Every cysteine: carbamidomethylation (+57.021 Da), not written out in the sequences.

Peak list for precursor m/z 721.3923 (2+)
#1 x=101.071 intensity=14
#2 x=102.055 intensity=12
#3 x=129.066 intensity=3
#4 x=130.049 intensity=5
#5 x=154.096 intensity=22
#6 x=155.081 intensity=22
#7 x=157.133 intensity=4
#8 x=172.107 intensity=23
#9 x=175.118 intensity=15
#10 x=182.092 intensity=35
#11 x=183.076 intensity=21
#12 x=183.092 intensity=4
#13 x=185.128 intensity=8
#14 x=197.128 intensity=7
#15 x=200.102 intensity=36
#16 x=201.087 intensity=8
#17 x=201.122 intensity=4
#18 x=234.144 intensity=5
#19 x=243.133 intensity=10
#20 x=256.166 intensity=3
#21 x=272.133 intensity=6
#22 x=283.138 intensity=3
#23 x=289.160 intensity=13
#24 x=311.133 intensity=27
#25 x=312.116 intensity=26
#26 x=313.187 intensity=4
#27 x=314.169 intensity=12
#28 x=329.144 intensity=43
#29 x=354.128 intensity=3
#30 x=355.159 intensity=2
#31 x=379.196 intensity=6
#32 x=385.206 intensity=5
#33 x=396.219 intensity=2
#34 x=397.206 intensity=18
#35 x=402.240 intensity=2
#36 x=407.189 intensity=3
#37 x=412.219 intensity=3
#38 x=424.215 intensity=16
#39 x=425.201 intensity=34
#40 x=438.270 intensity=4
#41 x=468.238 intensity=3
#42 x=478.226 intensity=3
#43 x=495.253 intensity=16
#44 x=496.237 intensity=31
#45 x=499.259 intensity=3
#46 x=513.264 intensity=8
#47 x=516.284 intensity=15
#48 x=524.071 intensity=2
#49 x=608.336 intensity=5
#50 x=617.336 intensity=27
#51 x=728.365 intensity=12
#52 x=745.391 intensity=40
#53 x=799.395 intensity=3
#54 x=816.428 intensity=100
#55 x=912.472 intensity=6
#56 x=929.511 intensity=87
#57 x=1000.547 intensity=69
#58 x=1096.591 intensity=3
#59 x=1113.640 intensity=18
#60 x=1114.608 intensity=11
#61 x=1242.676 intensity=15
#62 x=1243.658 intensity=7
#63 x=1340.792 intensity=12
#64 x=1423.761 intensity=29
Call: QAELALAQTNLNR
How sure: confident
Alternative assignments: none
Modified residues: none | Elemental formula: C60H104N20O21 | Mass error: +1.1 ppm | Order not shown by the fragments: Q1-A2
What each peak is: 101.071 is a1, 102.055 is E immonium, 157.133 is int(LA-CO), 172.107 is a2, 175.118 is y1, 182.092 is b2-H2O, 183.076 is b2-NH3, 185.128 is int(LA), 200.102 is b2, 201.087 is int(AE), 243.133 is int(EL), 256.166 is int(ALA), 272.133 is y2-NH3, 289.160 is y2, 311.133 is b3-H2O, 312.116 is b3-NH3, 313.187 is int(LAQ), 314.169 is int(AEL), 329.144 is b3, 385.206 is int(AELA), 402.240 is y3, 424.215 is b4-H2O, 425.201 is b4-NH3, 495.253 is b5-H2O, 496.237 is b5-NH3, 499.259 is y4-NH3, 513.264 is b5, 516.284 is y4, 608.336 is b6-H2O, 617.336 is y5, 728.365 is y6-NH3, 745.391 is y6, 799.395 is y7-NH3, 816.428 is y7, 929.511 is y8, 1000.547 is y9, 1113.640 is y10, 1242.676 is y11

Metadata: Digest: trypsin. Tandem mass spectra were obtained on Q Exactive. Fragments with a clear isotope pattern were recalculated as singly charged ions.